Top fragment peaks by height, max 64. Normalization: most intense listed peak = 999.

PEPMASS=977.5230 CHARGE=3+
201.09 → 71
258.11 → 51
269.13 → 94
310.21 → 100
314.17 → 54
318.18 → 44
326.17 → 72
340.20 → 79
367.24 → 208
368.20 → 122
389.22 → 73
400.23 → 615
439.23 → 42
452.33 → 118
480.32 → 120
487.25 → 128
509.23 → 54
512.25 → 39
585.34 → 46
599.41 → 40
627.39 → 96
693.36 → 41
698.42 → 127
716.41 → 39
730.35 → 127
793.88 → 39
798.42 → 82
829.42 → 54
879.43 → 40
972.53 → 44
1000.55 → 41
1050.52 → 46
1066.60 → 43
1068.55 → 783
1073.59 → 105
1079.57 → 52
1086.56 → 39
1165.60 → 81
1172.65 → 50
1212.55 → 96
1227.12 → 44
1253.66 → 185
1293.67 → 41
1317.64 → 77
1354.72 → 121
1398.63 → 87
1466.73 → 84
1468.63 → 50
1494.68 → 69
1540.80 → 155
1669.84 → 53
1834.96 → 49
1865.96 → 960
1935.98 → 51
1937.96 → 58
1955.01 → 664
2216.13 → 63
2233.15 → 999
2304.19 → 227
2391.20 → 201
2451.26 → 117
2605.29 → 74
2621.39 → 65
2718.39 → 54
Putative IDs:
* PVLGLFAPGNVPVEWTGKPAAVGGTDPQR (prob. 0.98)
Modified residues: none
Theoretical neutral mass: 2929.5450 Da
Precursor error: +0.7 ppm
Intensity explained: 66%
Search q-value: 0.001
Source protein: Alkaline phosphatase (phoA2, A0ABY3Z2N8)
Residues: 257-285
Organism: Streptomyces rimosus
Measured neutral mass: 2929.547 Da
Stretches of unproven order: P1-L3, P8-V11, P12-V13, G17-K18, P19-A21, G23-D26, P27-R29
Assigned peaks: 269.13: internal-PGN | 310.21: b3 | 318.18: internal-GLF | 326.17: internal-PVE | 367.24: b4 | 368.20: internal-PGNV | 389.22: internal-GLFA | 400.23: y3 | 452.33: a5 | 480.32: b5 | 512.25: internal-PVEW | 627.39: b6 | 698.42: b7 | 730.35: y7 | 829.42: y8 | 1050.52: y11-18 | 1068.55: y11 | 1253.66: y13 | 1354.72: y14 | 1540.80: y15 | 1669.84: y16 | 1865.96: y18 | 2216.13: y22-17 | 2233.15: y22 | 2304.19: y23 | 2451.26: y24 | 2621.39: y26

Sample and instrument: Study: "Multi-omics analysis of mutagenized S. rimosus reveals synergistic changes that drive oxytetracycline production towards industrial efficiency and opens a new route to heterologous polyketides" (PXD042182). Sample: Streptomyces rimosus subsp. rimosus. The sample: material: cells. The protein sample was treated with trypsin for digestion. Spectra from Q Exactive HF. Fragments with a clear isotope pattern were recalculated as singly charged ions.